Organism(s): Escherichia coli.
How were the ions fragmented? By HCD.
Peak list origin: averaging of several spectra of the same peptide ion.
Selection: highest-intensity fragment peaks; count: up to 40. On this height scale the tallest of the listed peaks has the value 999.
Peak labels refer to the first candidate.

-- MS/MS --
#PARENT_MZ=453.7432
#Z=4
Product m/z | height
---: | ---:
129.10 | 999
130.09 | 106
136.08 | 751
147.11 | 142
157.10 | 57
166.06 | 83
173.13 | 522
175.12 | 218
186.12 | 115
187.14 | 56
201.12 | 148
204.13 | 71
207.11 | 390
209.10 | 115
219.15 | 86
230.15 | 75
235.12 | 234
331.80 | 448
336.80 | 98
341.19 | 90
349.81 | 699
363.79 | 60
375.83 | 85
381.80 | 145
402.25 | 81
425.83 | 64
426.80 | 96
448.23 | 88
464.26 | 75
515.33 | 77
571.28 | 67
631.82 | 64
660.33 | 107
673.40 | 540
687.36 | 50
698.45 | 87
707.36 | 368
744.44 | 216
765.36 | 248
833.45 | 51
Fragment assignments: 147.11 y1, 204.13 y2, 341.19 y3, 571.28 y5, 765.36 y7, 230.15 b2, 464.26 b4, 129.10 y1-H2O, 130.09 y1-NH3, 186.12 y2-H2O
Proposed sequence: TKPHVNVGTIGHVD(+15.99)HGK (probable, 90%)
Molecular formula: C78H126N26O24
Calculated mass: 1810.9438 Da
Explained intensity: 25%
Cleavages seen: 7 of 16